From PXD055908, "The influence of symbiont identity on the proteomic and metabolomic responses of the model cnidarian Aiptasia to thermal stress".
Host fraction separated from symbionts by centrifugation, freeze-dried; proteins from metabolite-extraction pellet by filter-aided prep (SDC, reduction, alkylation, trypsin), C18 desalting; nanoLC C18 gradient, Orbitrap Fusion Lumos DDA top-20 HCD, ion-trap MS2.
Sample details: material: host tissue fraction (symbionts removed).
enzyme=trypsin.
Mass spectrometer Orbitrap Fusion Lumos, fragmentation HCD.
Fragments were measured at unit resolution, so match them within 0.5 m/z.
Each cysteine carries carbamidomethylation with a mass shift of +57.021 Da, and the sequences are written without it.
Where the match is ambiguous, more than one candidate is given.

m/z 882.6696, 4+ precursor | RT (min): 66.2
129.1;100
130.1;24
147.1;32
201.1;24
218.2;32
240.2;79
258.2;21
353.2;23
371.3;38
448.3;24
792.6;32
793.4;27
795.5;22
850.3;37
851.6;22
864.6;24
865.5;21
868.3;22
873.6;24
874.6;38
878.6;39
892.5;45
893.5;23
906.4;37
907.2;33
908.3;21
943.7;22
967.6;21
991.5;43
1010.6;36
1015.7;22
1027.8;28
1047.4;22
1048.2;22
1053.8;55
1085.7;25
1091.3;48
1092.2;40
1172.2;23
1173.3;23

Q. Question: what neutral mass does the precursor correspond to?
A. With 1.00728 as the proton mass, (m/z − 1.00728) × 4 = 3526.649 Da.

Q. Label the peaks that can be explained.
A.
ion	m/z
y1	147.1
y2	218.2
y4	448.3
y8	892.5
y9	991.5
y14^2+	792.6
y15^2+	850.3
y20^2+	1172.2
y24^3+	943.7
y26^3+	1010.6
y28^3+	1091.3
b2	258.2
b3	371.3
y1-H2O	129.1
y2-NH3	201.1
b2-H2O	240.2
b3-H2O	353.2
b7-H2O	795.5
y18^2+ or b26^3+	1027.8
precursor-H2O^4+	878.6
y8 M+1	893.5

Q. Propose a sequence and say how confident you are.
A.
1) EKIEAELDEKCEEILDLLDNHVEAEDTEAK (confidence 99%)

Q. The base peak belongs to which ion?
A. Peak m/z 129.1 -> y1-H2O: the last residue (K), charge 1+ after loss of water.

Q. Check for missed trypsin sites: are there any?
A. Yes, 2: after K2 and K10.

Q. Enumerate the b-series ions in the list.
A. b2 and b3.